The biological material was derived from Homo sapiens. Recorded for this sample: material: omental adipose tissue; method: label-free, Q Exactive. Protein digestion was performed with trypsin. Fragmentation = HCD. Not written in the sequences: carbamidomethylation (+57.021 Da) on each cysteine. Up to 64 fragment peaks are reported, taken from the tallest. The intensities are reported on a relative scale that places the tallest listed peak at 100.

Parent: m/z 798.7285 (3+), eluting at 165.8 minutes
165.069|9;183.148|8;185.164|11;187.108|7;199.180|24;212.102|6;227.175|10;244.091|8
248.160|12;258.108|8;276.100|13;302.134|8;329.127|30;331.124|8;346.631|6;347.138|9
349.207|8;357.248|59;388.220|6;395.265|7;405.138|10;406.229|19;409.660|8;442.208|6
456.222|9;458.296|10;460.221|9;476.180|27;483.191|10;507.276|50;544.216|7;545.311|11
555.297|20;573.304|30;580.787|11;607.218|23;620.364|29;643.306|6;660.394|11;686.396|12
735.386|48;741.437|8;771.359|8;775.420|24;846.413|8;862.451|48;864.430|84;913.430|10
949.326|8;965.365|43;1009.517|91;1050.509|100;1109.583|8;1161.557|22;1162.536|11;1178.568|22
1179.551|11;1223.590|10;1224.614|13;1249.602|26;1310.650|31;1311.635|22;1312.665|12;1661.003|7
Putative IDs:
* LLCSVIGGTDQAQWEDITGTTK with an M+1 precursor (90%)
Theoretical neutral mass: 2392.1580 Da; From protein: Ankyrin-1 (ANK1, P16157)
Ions assigned: 187.108 is int. SV, 199.180 is a2, 227.175 is b2, 244.091 is int. DQ, 248.160 is y2, 329.127 is int. CSV-H2O, 331.124 is int. GGTD, 347.138 is int. CSV, 349.207 is y3, 388.220 is y4-H2O, 406.229 is y4, 456.222 is b4-H2O, 460.221 is int. LCSV, 507.276 is y5, 545.311 is a5, 555.297 is b5-H2O, 573.304 is b5, 580.787 is y10-H2O 2+, 620.364 is y6, 686.396 is b6, 735.386 is y7, 846.413 is y8-H2O, 864.430 is y8, 1050.509 is y9, 1178.568 is y10, 1249.602 is y11